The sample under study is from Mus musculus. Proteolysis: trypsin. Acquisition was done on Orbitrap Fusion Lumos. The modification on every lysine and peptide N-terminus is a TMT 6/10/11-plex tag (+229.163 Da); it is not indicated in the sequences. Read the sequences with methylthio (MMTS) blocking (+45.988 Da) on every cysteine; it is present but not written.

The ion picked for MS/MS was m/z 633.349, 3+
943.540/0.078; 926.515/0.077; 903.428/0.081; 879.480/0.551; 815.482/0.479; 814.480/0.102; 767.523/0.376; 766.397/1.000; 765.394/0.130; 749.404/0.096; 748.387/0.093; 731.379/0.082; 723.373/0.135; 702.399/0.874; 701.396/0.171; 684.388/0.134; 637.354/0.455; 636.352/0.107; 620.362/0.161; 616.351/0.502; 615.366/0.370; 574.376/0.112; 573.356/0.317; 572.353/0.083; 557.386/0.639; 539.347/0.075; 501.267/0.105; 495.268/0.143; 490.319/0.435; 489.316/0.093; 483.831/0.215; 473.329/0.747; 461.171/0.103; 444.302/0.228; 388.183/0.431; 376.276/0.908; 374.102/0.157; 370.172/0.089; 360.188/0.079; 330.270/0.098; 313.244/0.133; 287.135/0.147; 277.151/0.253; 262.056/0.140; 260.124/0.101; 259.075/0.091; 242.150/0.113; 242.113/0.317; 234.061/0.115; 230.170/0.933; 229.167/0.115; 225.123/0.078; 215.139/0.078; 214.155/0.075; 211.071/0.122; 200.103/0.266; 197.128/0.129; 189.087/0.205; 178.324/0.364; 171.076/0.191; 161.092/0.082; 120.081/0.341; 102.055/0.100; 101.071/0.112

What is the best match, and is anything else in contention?
TIIPLIS(ph)QCTPK
Probability: 0.99

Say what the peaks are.
y1	376.276
y2	473.329
y3	574.376
y4	723.373
b2	444.302
b3	557.386
b5	767.523
imm. Q	101.071
tag ion	230.170

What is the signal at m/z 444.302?
Peak at m/z 444.302, assigned b2: the first 2 residues (TI), charge 1+.

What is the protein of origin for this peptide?
Malate dehydrogenase, mitochondrial (Mdh2, P08249), residues 204 to 215.

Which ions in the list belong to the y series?
y1, y2, y3 and y4.